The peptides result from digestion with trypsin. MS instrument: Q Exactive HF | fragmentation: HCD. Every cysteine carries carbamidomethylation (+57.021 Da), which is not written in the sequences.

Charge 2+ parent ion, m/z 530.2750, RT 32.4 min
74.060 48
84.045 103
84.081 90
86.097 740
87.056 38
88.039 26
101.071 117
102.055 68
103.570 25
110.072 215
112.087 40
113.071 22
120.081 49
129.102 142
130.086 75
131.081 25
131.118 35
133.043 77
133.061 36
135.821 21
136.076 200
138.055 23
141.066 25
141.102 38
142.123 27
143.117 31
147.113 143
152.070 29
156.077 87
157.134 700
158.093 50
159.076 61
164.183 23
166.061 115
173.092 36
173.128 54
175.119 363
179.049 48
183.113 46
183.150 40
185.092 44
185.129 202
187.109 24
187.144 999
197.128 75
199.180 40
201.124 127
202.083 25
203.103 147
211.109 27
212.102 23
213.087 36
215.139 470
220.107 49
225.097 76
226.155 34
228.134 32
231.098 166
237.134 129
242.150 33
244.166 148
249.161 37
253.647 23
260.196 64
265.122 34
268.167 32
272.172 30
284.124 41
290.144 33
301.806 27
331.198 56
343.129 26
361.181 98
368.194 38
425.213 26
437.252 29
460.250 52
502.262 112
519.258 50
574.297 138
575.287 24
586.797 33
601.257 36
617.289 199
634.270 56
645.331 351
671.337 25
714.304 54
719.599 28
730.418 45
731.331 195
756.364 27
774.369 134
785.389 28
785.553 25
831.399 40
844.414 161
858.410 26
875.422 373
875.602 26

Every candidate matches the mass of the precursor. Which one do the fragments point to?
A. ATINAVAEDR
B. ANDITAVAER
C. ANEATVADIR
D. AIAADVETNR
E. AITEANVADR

Final answer: E, AITEANVADR.

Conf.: secure
Matched peaks: 74.060 = imm T, 84.045 = imm E-18, 86.097 = imm L/I, 87.056 = imm N, 88.039 = imm D, 102.055 = imm E, 112.087 = imm R-17, 157.134 = a(2), 158.093 = y(1)-17, 175.119 = y(1), 185.129 = b(2), 268.167 = b(3)-18, 290.144 = y(2), 361.181 = y(3), 460.250 = y(4), 574.297 = y(5), 645.331 = y(6), 756.364 = y(7)-18, 774.369 = y(7), 875.422 = y(8)